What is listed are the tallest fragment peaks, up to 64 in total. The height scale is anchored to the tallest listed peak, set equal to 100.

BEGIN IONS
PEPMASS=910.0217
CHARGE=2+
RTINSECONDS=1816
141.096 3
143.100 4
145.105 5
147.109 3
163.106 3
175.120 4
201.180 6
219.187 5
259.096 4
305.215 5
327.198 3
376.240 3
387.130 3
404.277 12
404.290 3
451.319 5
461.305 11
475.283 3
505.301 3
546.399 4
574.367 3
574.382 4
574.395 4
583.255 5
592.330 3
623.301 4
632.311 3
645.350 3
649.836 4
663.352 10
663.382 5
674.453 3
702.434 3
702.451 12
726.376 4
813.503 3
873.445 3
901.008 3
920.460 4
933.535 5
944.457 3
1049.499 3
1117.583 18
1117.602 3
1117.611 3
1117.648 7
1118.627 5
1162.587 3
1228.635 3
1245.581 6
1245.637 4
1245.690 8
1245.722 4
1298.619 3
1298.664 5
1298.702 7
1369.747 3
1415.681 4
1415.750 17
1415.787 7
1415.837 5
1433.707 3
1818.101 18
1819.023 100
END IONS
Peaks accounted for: 1819.023 (prec), 1415.750 (y14), 702.451 (b4), 404.277 (b1), 461.305 (b2), 574.382 (b3), 1245.637 (y12), 175.120 (y1), 546.399 (a3), 1117.602 (y11), 1228.635 (y12-NH3), 901.008 (prec-H2O++)
Top candidate: [+304.2054]-VGIQPSPVVAAFSSR
Match confidence: very likely
Chemical formula: C75[13C]7H135N22[15N]O23 | Precursor mass error: -1.0 ppm | Intensity explained: 43% | Backbone bonds with an ion: 5 of 14 | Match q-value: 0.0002 | Order not fixed by the main ion series: P5-S14

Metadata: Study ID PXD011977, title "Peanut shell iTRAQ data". Taxonomy: Arachis hypogaea. For digestion, trypsin was used. The peptides were measured on TripleTOF 5600.